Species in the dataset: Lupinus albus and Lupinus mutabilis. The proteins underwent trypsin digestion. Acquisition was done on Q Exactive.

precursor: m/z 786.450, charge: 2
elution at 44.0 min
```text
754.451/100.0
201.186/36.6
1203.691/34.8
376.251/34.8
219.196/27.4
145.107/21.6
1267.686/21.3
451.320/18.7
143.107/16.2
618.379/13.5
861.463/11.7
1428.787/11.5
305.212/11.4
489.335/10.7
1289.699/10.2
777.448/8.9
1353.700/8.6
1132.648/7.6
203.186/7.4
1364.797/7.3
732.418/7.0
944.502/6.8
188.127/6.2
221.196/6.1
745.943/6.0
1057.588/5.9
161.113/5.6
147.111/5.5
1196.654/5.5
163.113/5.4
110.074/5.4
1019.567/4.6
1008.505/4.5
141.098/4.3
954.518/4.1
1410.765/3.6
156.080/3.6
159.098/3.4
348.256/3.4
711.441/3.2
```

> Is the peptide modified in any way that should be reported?
Yes, this peptide has an iTRAQ 8-plex tag on the N-terminus, oxidation on M6 and an iTRAQ 8-plex tag on K8.

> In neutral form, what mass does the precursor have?
1570.885 Da, found by subtracting 1.00728 from the m/z and multiplying the difference by 2.

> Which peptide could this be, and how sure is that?
[iTRAQ8plex]-ALENEM[Oxidation]LK[iTRAQ8plex] (confident)

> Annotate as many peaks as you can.
451.320 is y1 | 711.441 is y3 | 954.518 is y5 | 1196.654 is y7 | 376.251 is b1 | 489.335 is b2 | 618.379 is b3 | 732.418 is b4 | 861.463 is b5 | 1008.505 is b6 | 1019.567 is y6-CH4SO | 1132.648 is y7-CH4SO | 944.502 is b6-CH4SO | 1057.588 is b7-CH4SO | 348.256 is a1 | 754.451 is p-CH4SO²⁺ | 777.448 is p-H2O²⁺ | 305.212 is tag ion

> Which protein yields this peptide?
Sucrose synthase (Lalb_Chr12g0200341, A0A6A4PM26, Lupinus albus), residues 313 to 320; the same sequence is also encoded elsewhere (other genes: 3).

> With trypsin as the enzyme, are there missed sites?
No, none.

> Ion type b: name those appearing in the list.
b1, b2, b3, b4, b5 and b6.

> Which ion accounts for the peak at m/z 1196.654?
The peak at m/z 1196.654 is y7: the last 7 residues (LENEMLK), charge 1+.